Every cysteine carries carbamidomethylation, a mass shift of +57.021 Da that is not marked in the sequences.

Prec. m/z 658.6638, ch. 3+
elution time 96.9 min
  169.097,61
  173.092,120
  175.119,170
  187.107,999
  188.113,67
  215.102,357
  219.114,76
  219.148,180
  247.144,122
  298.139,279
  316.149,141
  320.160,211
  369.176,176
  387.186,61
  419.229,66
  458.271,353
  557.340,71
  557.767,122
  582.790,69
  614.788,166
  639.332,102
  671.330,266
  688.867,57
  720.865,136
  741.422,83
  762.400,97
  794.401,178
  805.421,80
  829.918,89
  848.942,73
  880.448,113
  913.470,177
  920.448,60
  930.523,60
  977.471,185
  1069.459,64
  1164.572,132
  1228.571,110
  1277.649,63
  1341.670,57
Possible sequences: {"DVTAFVLGGHGDTM(ox)VPSVR": "99%"}
PTMs: oxidation on M14 | Monoisotopic mass: 1972.9677 Da | Explained intensity: 95% | Cleavages seen: 13 of 18 | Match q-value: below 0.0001 | From protein: Malate dehydrogenase (mdh, Q5LXE1) | Residues: 167-185 | Species: Ruegeria pomeroyi | Measured neutral mass: 1972.970 Da
Assignments:
  169.097,61 "unknown"
  173.092,120 "int. TA"
  175.119,170 "y1"
  187.107,999 "a2"
  188.113,67 "a2 13C"
  215.102,357 "b2"
  219.114,76 "int. AF"
  219.148,180 "int. FV-28"
  247.144,122 "int. FV"
  298.139,279 "b3-18"
  316.149,141 "b3"
  320.160,211 "int. TAF"
  369.176,176 "b4-18"
  387.186,61 "b4"
  419.229,66 "int. VTAF"
  458.271,353 "y4"
  557.340,71 "y5"
  557.767,122 "y10(2+)"
  582.790,69 "y12-64(2+)"
  614.788,166 "y12(2+)"
  639.332,102 "y13-64(2+)"
  671.330,266 "y13(2+)"
  688.867,57 "y14-64(2+)"
  720.865,136 "y14(2+)"
  741.422,83 "y7-64"
  762.400,97 "y15-64(2+)"
  794.401,178 "y15(2+)"
  805.421,80 "y7"
  829.918,89 "y16(2+)"
  848.942,73 "unknown"
  880.448,113 "y17(2+)"
  913.470,177 "y9-64"
  920.448,60 "y8"
  930.523,60 "unknown"
  977.471,185 "y9"
  1069.459,64 "unknown"
  1164.572,132 "y12-64"
  1228.571,110 "y12"
  1277.649,63 "y13-64"
  1341.670,57 "unknown"

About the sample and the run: Species in the dataset: Alteromonas macleodii and Ruegeria pomeroyi DSS-3. Experimental condition: strain: DSS-3; material: cells; medium: acetate. The protein sample was treated with trypsin for digestion. Source instrument: Orbitrap Fusion.